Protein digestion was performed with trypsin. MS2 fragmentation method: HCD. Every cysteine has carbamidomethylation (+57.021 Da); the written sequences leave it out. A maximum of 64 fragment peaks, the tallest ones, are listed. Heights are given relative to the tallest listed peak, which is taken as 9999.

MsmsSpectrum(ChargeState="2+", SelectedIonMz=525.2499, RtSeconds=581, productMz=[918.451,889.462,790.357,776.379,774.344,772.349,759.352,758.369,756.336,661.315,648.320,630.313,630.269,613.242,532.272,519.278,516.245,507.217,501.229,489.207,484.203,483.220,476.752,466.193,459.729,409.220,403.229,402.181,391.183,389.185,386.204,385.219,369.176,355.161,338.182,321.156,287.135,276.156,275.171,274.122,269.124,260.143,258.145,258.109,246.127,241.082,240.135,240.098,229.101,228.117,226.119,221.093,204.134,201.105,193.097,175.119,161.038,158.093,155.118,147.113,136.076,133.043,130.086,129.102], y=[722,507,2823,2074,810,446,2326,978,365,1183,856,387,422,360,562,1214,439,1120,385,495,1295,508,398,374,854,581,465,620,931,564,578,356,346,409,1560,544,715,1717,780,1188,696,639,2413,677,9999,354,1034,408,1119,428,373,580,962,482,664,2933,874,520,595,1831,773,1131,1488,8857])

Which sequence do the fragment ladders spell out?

Precursor m/z = 525.2499, charge = 2+, neutral mass = 1048.485 Da.

y ladder, read from the C-terminal end, beginning with water plus a proton (19.018):
y1 147.113: +128.095 = K
y2 276.156: +129.043 = E
y3 391.183: +115.027 = D
y4 519.278: +128.095 = K
y5 648.320: +129.042 = E
y6 776.379: +128.059 = Q
y7 889.462: +113.083 = L/I
Delta (MH+ - last y): 160.03 = C(+57.02)

b-ion series, N-terminus onward, starting at 1.007 (a proton):
b2 274.122: +273.115 = possibly C(+57.02) + L/I, or S + W
b3 402.181: +128.059 = Q
b ion 774.344: +372.163 = maybe W + W
Mass difference, last b ion to MH+ minus H2O: 257.14 = possibly E + K, or R + T

Matched peptide: CIQEKDEK. Calculated mass: 1048.486 Da. Caveat: nothing in these steps tells L from I.

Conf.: 0.99
Ion assignments: 147.113 y1 +K, 276.156 y2 +E, 391.183 y3 +D, 519.278 y4 +K, 260.143 y4++, 648.320 y5 +E, 776.379 y6 +Q, 889.462 y7 +I, 274.122 b2 +CI, 402.181 b3 +Q, 774.344 b6 +EKD, 129.102 y1-H2O, 130.086 y1-NH3, 258.145 y2-H2O, 630.313 y5-H2O, 758.369 y6-H2O, 759.352 y6-NH3, 321.156 b5-H2O++, 756.336 b6-H2O, 133.043 a1, 246.127 a2, 516.245 precursor-H2O++, 240.098 QE-H2O internal, 258.109 QE internal, 386.204 QEK internal, 501.229 QEKD internal